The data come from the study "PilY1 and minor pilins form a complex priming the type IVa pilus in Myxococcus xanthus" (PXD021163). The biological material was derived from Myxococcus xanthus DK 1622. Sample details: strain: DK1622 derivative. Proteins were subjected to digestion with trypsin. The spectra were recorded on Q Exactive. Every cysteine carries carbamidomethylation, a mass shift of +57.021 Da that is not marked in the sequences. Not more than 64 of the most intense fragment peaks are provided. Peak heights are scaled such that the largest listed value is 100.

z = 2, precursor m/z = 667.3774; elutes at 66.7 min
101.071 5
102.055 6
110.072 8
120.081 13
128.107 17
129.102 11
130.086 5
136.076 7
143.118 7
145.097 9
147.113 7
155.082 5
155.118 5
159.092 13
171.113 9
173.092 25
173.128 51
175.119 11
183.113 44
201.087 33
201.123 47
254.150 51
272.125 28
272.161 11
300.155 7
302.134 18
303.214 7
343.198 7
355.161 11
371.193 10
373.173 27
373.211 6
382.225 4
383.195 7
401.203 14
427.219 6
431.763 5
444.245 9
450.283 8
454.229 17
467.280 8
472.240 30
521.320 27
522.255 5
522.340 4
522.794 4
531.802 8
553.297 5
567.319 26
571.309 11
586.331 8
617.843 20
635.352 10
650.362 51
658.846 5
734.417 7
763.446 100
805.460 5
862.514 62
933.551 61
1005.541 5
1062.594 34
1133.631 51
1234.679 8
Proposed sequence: VTAEAVIEAFRK
Assignment confidence: almost certain
Precursor mass error: +0.1 ppm; Share of listed intensity explained: 88%; Bond coverage: 11 of 11; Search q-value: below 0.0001; From protein: Glyceraldehyde-3-phosphate dehydrogenase (gapA, Q1D8J1); Location: 253-264; Protein's organism: Myxococcus xanthus; Precursor neutral mass: 1332.740 Da
Annotation: 147.11 y1 +K, 303.21 y2 +R, 450.28 y3 +F, 521.32 y4 +A, 650.36 y5 +E, 763.45 y6 +I, 382.23 y6++, 862.51 y7 +V, 431.76 y7++, 933.55 y8 +A, 467.28 y8++, 1062.59 y9 +E, 531.80 y9++, 1133.63 y10 +A, 567.32 y10++, 1234.68 y11 +T, 617.84 y11++, 201.12 b2 +VT, 272.16 b3 +A, 401.20 b4 +E, 472.24 b5 +A, 571.31 b6 +V, 129.10 y1-H2O, 130.09 y1-NH3, 522.79 y9-H2O++, 183.11 b2-H2O, 254.15 b3-H2O, 383.20 b4-H2O, 454.23 b5-H2O, 553.30 b6-H2O, 173.13 a2, 373.21 a4, 444.25 a5, 143.12 internal AV-CO, 145.10 internal TA-CO, 155.08 internal TA-H2O, 171.11 internal AV, 173.09 internal TA, 201.09 internal AE, 272.13 internal AEA, 300.16 internal EAV, 302.13 internal TAE, 371.19 internal AEAV, 373.17 internal TAEA, 102.06 imm(E), 120.08 imm(F)